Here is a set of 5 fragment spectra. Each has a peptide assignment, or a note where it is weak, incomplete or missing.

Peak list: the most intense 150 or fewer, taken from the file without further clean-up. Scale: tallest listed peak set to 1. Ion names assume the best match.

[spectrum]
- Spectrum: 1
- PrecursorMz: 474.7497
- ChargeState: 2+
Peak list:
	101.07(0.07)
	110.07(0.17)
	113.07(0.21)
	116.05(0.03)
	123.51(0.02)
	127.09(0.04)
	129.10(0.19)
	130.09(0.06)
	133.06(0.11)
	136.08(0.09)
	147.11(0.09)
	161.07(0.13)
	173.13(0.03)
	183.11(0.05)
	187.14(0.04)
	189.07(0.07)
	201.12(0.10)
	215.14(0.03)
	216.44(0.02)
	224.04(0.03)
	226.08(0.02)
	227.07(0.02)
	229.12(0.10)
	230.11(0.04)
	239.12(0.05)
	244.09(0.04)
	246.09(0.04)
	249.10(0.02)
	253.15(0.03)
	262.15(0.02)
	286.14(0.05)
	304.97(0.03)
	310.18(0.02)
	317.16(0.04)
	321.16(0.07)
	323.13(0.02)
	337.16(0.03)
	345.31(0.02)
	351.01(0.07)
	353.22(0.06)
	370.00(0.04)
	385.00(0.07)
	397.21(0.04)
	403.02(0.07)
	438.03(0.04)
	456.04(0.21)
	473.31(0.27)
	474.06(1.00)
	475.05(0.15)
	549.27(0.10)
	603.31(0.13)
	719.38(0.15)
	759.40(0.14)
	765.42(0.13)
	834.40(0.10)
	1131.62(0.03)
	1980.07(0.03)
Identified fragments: 129.10 = y1-H2O, 130.09 = y1-NH3, 147.11 = y1, 201.12 = a2, 229.12 = b2, 286.14 = b3, 321.16 = y2, 549.27 = y4, 719.38 = y6, 834.40 = y7
Match: LDGIEVC[+71.0371]K as its M+1 isotope (prob. 90%)

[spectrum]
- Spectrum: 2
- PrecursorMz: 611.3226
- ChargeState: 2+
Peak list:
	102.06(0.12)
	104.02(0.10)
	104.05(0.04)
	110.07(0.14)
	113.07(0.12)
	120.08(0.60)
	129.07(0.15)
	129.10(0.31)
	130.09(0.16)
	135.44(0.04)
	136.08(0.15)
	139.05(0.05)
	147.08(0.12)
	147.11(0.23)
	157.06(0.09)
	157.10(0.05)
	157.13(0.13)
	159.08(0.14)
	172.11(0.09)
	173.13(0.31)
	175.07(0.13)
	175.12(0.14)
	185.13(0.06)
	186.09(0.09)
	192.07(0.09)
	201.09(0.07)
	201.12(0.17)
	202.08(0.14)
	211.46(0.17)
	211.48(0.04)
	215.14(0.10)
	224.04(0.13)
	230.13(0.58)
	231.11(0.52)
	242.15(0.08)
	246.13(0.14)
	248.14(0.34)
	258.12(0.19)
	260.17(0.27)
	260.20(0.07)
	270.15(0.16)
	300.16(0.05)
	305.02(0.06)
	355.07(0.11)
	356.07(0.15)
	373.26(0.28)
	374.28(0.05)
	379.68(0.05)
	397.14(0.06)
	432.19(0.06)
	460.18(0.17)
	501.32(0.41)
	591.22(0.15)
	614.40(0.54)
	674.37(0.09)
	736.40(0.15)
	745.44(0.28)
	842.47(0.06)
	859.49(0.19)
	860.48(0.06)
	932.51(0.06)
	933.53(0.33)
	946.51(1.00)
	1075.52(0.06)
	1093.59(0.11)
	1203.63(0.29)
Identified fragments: 104.05 = immonium M, 120.08 = immonium F, 157.13 = int. LA-CO, 172.11 = y1-NH3, 185.13 = int. LA, 202.08 = int. SN, 242.15 = int. LQ, 248.14 = a2, 258.12 = b2-H2O, 260.17 = y2, 373.26 = y3, 460.18 = b4-NH3, 501.32 = y4, 591.22 = b5-NH3, 614.40 = y5, 745.44 = y6, 859.49 = y7, 946.51 = y8, 1093.59 = y9
Match: QFSNMLQLAR[Methyl] (prob. 75%) / something unlisted (prob. 25%)

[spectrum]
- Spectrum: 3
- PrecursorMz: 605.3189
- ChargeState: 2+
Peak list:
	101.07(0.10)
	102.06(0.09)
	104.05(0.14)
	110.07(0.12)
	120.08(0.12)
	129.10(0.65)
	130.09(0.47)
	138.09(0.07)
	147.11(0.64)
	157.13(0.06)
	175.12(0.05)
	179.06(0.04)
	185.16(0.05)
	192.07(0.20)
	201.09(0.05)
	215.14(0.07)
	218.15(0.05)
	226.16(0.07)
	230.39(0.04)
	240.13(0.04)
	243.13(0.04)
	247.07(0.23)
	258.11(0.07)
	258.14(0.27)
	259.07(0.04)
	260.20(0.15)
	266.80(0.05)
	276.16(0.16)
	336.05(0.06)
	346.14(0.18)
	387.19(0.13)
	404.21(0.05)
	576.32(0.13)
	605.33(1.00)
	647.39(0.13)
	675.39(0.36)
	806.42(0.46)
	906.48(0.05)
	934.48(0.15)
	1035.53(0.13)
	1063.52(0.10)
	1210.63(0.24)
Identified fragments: 101.07 = immonium Q, 102.06 = immonium E, 104.05 = immonium M, 129.10 = y1-H2O, 130.09 = y1-NH3, 147.11 = y1, 215.14 = int. E[Methyl]V-CO, 243.13 = int. E[Methyl]V, 258.14 = y2-H2O, 276.16 = y2, 387.19 = y3-NH3, 404.21 = y3, 576.32 = b4, 647.39 = a5, 675.39 = b5, 806.42 = b6, 906.48 = a7, 934.48 = b7, 1035.53 = a8, 1063.52 = b8
Match: RLYE[Methyl]VMQEK (prob. 45%) / R[Methyl]LYEVMQEK (prob. 40%)
The fragments leave the site open.

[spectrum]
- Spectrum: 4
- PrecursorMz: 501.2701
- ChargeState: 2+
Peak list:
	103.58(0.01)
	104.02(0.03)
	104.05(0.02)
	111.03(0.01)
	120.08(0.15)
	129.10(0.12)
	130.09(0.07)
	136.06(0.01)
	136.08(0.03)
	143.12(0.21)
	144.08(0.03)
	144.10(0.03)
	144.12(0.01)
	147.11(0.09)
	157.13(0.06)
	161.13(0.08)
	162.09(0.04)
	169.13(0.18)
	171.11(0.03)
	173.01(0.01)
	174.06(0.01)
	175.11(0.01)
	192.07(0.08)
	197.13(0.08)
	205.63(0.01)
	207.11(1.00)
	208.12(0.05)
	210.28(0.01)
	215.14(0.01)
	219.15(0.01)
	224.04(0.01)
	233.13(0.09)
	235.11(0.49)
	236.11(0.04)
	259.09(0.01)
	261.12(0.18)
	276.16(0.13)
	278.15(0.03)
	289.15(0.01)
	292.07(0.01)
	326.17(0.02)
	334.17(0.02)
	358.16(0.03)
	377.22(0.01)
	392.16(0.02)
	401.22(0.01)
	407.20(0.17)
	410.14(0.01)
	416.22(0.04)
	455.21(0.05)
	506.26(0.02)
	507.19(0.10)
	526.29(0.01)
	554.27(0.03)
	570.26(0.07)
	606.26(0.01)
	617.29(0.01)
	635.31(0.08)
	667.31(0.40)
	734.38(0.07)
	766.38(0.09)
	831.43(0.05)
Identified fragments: none
Match: no confident match

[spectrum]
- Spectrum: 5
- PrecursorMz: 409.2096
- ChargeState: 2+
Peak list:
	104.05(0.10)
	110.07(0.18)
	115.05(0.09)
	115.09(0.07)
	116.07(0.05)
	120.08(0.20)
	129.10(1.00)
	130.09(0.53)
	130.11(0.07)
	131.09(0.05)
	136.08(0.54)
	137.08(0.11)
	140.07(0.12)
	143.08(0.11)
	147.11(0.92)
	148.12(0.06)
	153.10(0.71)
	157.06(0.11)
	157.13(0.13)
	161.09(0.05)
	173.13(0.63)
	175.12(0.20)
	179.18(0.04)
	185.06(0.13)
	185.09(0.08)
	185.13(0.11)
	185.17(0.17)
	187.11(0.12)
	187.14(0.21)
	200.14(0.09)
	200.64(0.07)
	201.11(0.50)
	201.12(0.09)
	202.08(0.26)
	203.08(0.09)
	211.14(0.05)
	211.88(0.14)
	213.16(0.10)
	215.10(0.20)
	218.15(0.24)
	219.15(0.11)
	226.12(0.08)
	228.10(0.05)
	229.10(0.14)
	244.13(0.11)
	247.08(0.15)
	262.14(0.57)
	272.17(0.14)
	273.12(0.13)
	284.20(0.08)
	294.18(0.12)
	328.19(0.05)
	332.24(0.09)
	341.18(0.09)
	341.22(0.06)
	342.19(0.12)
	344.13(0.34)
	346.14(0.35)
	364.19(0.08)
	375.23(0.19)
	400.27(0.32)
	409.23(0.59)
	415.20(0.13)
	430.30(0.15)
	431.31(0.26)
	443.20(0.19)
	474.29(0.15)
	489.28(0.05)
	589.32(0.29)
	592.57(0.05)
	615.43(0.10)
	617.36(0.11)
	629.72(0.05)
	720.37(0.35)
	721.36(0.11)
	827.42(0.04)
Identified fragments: 104.05 = immonium M, 129.10 = y1-H2O, 130.09 = y1-NH3, 130.11 = y1-H2O 13C, 131.09 = y1-NH3 13C, 147.11 = y1, 148.12 = y1 13C, 201.11 = a2, 229.10 = b2, 244.13 = y2-H2O, 262.14 = y2, 328.19 = int. DVI, 344.13 = b3, 346.14 = int. MDV, 375.23 = y3, 415.20 = a4, 443.20 = b4, 474.29 = y4, 589.32 = y5, 720.37 = y6
Match: PMDVIDK (prob. 99%)
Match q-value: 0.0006

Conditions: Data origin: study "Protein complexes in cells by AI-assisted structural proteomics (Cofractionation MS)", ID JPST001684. Organism of origin: Bacillus subtilis subsp. subtilis str. 168. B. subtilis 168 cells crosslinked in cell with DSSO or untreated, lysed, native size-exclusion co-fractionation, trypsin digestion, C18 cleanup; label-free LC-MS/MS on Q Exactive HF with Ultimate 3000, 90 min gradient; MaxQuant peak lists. Digestion was done with trypsin.